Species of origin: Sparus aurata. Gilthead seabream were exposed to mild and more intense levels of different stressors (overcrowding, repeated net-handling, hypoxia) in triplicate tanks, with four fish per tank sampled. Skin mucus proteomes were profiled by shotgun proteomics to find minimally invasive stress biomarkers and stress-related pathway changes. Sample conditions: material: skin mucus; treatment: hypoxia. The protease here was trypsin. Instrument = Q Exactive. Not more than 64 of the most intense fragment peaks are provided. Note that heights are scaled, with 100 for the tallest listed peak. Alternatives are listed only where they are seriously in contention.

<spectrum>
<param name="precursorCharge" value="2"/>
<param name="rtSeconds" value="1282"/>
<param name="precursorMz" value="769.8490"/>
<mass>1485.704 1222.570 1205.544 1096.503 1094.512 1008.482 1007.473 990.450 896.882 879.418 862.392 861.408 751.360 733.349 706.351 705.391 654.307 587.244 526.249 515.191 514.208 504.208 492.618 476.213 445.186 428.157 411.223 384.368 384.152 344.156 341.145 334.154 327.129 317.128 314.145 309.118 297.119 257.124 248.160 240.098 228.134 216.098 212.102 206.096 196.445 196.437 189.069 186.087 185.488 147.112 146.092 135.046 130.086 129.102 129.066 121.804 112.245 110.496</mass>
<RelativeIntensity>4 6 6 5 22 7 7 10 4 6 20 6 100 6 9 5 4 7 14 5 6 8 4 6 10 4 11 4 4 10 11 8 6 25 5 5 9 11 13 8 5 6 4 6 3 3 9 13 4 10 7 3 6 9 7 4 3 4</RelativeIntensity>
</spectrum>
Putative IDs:
1. MGQQSQQPQDYTK, 0.99
Precursor error: +0.2 ppm | Share of listed intensity explained: 73% | Bonds covered: 11 of 12 | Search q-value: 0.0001 | Source protein: Far upstream element (FUSE) binding protein 1 (FUBP1, A0A671VBB2) | Protein positions: 609-621 | Organism: Sparus aurata | Precursor neutral mass: 1537.683 Da | Residues the ladder does not order: M1-G2
Explained peaks:
147.112 y1
248.160 y2
411.223 y3
526.249 y4
654.307 y5
751.360 y6
879.418 y7
1007.473 y8
1094.512 y9
1222.570 y10
189.069 b2
317.128 b3
445.186 b4
129.102 y1-H2O
130.086 y1-NH3
733.349 y6-H2O
861.408 y7-H2O
862.392 y7-NH3
990.450 y8-NH3
1205.544 y10-NH3
428.157 b4-NH3
514.208 b5-H2O
515.191 b5-NH3
186.087 GQ internal
216.098 QS internal
257.124 QQ internal
314.145 GQQ internal
341.145 PQD internal
344.156 QQS internal
504.208 PQDY internal
1008.482 y8 M+1